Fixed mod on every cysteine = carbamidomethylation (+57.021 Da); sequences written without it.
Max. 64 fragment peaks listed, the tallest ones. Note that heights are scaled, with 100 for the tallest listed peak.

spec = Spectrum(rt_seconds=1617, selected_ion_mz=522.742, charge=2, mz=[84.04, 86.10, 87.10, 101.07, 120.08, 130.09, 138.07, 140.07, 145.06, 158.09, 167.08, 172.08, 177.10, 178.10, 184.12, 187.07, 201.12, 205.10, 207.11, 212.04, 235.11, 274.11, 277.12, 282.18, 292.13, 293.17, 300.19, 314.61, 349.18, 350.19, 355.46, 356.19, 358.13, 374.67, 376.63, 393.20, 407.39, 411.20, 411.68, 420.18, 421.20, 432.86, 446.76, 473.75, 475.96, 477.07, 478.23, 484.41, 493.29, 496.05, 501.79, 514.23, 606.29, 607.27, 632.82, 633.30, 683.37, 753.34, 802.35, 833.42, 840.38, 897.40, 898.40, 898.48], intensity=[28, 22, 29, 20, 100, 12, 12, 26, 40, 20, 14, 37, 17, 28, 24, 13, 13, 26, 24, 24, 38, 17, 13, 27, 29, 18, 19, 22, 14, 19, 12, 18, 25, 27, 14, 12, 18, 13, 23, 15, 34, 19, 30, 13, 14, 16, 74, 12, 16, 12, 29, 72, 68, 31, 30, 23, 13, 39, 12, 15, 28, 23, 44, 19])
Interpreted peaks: 120.08 = immonium F, 478.23 = y4, 514.23 = p-NH3^2, 606.29 = y5, 753.34 = y6, 292.13 = b3, 840.38 = y7, 205.10 = b2, 897.40 = y8, 411.68 = y7-H2O^2, 101.07 = immonium Q, 158.09 = y1-NH3, 274.11 = b3-H2O, 177.10 = a2, 420.18 = internal-GSFQ, 349.18 = y3
Putative IDs:
  FGSFQESSR | 0.99
PTMs: none
Chemical formula: C45H65N13O16
Bonds covered: 6 of 8
Protein: Proteasome subunit alpha type (L484_009012, W9RHL2)
Protein positions: 176-184
Residues whose order the peaks leave open: S7-R9

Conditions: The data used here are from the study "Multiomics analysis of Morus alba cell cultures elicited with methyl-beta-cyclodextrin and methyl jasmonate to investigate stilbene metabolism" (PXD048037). This one is from Morus alba. Experimental condition: material: suspension culture cells; extract: total protein, phenol extraction, tryptic digest. Proteolysis: trypsin. Spectra were recorded on 6550 iFunnel Q-TOF LC/MS using CID fragmentation.